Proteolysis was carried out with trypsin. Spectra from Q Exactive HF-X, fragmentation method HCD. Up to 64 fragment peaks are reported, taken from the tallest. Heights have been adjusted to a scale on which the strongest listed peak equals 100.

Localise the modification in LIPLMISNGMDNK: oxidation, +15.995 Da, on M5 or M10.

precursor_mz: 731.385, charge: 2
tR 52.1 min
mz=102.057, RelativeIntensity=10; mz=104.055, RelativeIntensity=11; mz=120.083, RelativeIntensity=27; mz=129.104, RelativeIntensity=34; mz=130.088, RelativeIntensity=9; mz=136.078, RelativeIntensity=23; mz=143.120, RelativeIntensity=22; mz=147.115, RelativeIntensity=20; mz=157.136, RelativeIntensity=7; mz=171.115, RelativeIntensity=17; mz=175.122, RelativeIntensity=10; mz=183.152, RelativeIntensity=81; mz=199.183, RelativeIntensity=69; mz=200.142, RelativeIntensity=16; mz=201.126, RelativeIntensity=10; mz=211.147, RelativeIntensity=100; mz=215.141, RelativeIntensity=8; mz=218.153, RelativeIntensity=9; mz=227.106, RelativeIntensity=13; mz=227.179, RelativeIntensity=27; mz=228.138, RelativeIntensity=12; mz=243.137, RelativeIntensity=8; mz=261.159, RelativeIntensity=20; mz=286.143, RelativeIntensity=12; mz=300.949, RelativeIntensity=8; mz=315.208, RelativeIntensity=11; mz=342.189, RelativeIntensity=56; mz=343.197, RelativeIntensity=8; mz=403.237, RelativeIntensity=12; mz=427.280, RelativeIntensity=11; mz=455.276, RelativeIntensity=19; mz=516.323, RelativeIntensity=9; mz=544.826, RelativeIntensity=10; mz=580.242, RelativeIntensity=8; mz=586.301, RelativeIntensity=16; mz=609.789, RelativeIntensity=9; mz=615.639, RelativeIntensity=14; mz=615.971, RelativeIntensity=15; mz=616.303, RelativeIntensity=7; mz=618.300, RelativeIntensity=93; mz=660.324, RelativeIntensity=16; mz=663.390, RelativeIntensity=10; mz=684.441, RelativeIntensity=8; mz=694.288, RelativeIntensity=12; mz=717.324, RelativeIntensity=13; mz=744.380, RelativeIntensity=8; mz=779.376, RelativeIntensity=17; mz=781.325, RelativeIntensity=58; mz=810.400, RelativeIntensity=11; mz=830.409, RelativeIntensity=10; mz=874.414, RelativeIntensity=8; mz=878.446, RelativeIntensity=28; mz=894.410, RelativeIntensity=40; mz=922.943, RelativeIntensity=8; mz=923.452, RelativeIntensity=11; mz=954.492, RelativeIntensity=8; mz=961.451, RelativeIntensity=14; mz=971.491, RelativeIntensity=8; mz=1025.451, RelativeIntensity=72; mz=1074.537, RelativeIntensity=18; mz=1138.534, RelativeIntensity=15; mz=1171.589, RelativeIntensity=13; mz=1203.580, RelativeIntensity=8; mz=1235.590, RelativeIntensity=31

Ion(s) y6 at 694.288, y7 at 781.325 and y8 at 894.410: match for M10, no match for M5. The site is M10: LIPLMISNGM(+15.99)DNK.

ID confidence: 0.99
Assigned peaks: 618.30 is y11²⁺; 1025.45 is y9; 199.18 is a2; 781.33 is y7; 342.19 is int(PLM); 894.41 is y8; 129.10 is y1-H2O; 1235.59 is y11; 227.18 is b2; 147.12 is y1; 261.16 is y2; 455.28 is int(IPLM); 1074.54 is y10-CH4SO; 586.30 is y11-CH4SO²⁺; 1138.53 is y10; 961.45 is y9-CH4SO; 1171.59 is y11-CH4SO; 717.32 is y7-CH4SO; 694.29 is y6; 104.06 is imm. M; 830.41 is y8-CH4SO; 130.09 is y1-NH3; 609.79 is y11-NH3²⁺; 580.24 is y5